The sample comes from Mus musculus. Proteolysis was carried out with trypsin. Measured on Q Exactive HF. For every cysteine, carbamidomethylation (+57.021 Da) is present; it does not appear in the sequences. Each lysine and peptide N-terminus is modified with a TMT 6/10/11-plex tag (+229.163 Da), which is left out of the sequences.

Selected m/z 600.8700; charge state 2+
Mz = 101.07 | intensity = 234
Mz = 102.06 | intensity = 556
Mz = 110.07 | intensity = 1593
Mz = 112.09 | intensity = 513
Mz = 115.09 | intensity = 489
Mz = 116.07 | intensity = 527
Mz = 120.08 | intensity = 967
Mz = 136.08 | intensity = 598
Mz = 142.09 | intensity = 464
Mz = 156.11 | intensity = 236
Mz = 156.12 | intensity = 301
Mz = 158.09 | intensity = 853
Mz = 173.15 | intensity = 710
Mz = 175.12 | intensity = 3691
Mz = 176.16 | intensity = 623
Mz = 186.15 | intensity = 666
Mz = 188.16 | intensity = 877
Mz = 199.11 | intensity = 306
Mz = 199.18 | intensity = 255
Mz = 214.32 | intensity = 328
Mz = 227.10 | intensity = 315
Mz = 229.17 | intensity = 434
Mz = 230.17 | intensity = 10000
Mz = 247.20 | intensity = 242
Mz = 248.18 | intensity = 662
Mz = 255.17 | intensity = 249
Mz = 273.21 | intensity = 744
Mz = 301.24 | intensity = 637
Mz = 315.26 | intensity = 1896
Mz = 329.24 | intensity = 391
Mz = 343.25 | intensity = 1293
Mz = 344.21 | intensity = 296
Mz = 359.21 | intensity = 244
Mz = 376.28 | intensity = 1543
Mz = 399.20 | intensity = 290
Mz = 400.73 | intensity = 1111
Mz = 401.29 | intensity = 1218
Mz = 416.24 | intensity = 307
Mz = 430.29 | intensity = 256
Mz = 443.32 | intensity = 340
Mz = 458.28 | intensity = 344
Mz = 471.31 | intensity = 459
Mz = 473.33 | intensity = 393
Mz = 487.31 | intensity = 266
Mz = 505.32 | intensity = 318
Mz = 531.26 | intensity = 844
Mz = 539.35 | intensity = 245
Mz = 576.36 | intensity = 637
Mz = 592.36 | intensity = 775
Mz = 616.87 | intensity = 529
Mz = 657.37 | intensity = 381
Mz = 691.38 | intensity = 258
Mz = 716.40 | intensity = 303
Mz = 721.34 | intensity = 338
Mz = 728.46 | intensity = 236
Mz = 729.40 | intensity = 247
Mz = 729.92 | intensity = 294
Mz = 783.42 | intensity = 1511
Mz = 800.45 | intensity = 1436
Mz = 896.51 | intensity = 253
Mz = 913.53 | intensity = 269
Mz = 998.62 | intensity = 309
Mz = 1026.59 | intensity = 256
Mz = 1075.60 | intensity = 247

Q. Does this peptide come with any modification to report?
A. None.

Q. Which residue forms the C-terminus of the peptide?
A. It is arginine (R).

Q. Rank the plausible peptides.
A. VRAEDLLR (highly likely)

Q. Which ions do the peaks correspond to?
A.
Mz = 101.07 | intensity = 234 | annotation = ?
Mz = 102.06 | intensity = 556 | annotation = immonium E
Mz = 110.07 | intensity = 1593 | annotation = ?
Mz = 112.09 | intensity = 513 | annotation = immonium R-NH3
Mz = 115.09 | intensity = 489 | annotation = ?
Mz = 116.07 | intensity = 527 | annotation = ?
Mz = 120.08 | intensity = 967 | annotation = ?
Mz = 136.08 | intensity = 598 | annotation = ?
Mz = 142.09 | intensity = 464 | annotation = ?
Mz = 156.11 | intensity = 236 | annotation = ?
Mz = 156.12 | intensity = 301 | annotation = ?
Mz = 158.09 | intensity = 853 | annotation = y1-NH3
Mz = 173.15 | intensity = 710 | annotation = ?
Mz = 175.12 | intensity = 3691 | annotation = y1
Mz = 176.16 | intensity = 623 | annotation = ?
Mz = 186.15 | intensity = 666 | annotation = ?
Mz = 188.16 | intensity = 877 | annotation = ?
Mz = 199.11 | intensity = 306 | annotation = ?
Mz = 199.18 | intensity = 255 | annotation = ?
Mz = 214.32 | intensity = 328 | annotation = ?
Mz = 227.10 | intensity = 315 | annotation = ?
Mz = 229.17 | intensity = 434 | annotation = ?
Mz = 230.17 | intensity = 10000 | annotation = intact tag
Mz = 247.20 | intensity = 242 | annotation = ?
Mz = 248.18 | intensity = 662 | annotation = ?
Mz = 255.17 | intensity = 249 | annotation = ?
Mz = 273.21 | intensity = 744 | annotation = ?
Mz = 301.24 | intensity = 637 | annotation = a1
Mz = 315.26 | intensity = 1896 | annotation = ?
Mz = 329.24 | intensity = 391 | annotation = b1
Mz = 343.25 | intensity = 1293 | annotation = ?
Mz = 344.21 | intensity = 296 | annotation = ?
Mz = 359.21 | intensity = 244 | annotation = ?
Mz = 376.28 | intensity = 1543 | annotation = ?
Mz = 399.20 | intensity = 290 | annotation = ?
Mz = 400.73 | intensity = 1111 | annotation = b5++
Mz = 401.29 | intensity = 1218 | annotation = y3
Mz = 416.24 | intensity = 307 | annotation = ?
Mz = 430.29 | intensity = 256 | annotation = ?
Mz = 443.32 | intensity = 340 | annotation = ?
Mz = 458.28 | intensity = 344 | annotation = ?
Mz = 471.31 | intensity = 459 | annotation = ?
Mz = 473.33 | intensity = 393 | annotation = ?
Mz = 487.31 | intensity = 266 | annotation = ?
Mz = 505.32 | intensity = 318 | annotation = ?
Mz = 531.26 | intensity = 844 | annotation = ?
Mz = 539.35 | intensity = 245 | annotation = b3-NH3
Mz = 576.36 | intensity = 637 | annotation = ?
Mz = 592.36 | intensity = 775 | annotation = p-NH3++
Mz = 616.87 | intensity = 529 | annotation = ?
Mz = 657.37 | intensity = 381 | annotation = ?
Mz = 691.38 | intensity = 258 | annotation = ?
Mz = 716.40 | intensity = 303 | annotation = y6
Mz = 721.34 | intensity = 338 | annotation = ?
Mz = 728.46 | intensity = 236 | annotation = ?
Mz = 729.40 | intensity = 247 | annotation = ?
Mz = 729.92 | intensity = 294 | annotation = ?
Mz = 783.42 | intensity = 1511 | annotation = b5-NH3
Mz = 800.45 | intensity = 1436 | annotation = b5
Mz = 896.51 | intensity = 253 | annotation = b6-NH3
Mz = 913.53 | intensity = 269 | annotation = b6
Mz = 998.62 | intensity = 309 | annotation = ?
Mz = 1026.59 | intensity = 256 | annotation = ?
Mz = 1075.60 | intensity = 247 | annotation = ?